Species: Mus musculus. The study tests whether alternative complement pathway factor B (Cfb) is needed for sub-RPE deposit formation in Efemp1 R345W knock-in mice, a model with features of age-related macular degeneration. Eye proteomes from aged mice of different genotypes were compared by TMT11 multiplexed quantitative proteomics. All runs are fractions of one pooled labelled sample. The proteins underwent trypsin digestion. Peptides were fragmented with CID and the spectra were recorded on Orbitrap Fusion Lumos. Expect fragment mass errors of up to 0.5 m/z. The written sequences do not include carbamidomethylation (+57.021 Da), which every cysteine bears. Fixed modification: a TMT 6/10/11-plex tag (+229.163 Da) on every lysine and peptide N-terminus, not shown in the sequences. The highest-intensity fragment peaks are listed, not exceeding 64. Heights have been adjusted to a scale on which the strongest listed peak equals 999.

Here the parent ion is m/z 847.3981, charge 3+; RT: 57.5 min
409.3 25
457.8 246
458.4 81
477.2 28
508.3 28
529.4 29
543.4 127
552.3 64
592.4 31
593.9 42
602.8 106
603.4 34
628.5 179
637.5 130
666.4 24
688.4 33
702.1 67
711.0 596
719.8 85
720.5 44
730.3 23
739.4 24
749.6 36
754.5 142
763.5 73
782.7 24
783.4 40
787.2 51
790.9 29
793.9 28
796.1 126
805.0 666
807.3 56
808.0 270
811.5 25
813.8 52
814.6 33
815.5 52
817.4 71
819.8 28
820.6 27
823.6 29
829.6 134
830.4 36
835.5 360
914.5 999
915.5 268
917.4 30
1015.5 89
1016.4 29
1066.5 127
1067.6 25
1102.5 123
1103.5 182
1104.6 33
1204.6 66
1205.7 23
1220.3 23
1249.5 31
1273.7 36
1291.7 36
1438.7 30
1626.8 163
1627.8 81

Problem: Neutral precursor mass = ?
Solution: Evaluating 3 × (m/z − 1.00728) gives 2539.172 Da.

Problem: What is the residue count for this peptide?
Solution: Number of residues: 22.

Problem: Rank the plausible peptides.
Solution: NNGSNNSSVTSFSTPPQDSSQR, probability 99%

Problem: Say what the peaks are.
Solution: 914.5 is y8, 805.0 is b14-H2O 2+, 711.0 is b12-H2O 2+, 915.5 is y8 iso1, 457.8 is y8 2+, 1103.5 is b9, 1626.8 is b14, 754.5 is b13-H2O 2+, 637.5 is b11-H2O 2+, 1102.5 is y10, 602.8 is b10 2+, 1015.5 is y9, 719.8 is b12 2+ or y13 2+, 458.4 is b2, 1627.8 is b14 iso1, 763.5 is b13 2+, 817.4 is y7, 1204.6 is b10, 813.8 is b14 2+, 830.4 is b6, 1291.7 is b11, 1273.7 is b11-H2O, 1104.6 is b9 iso1, 688.4 is a5, 1249.5 is y11, 592.4 is y5, 1438.7 is b12, 917.4 is b7, 1016.4 is y9 iso1, 508.3 is y9 2+, 477.2 is y4, 409.3 is y7 2+, 1205.7 is b10 iso1

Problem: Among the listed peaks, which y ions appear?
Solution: y4, y5, y7, y8, y9, y10 and y11.

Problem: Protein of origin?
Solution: WD repeat-containing protein 47 (Wdr47, Q8CGF6), residues 510 to 531.

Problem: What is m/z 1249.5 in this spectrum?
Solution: The ion at m/z 1249.5 is y11, corresponding to the last 11 residues (FSTPPQDSSQR), charge 1+.

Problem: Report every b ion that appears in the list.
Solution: b2, b6, b7, b9, b10, b11, b12, b13 and b14.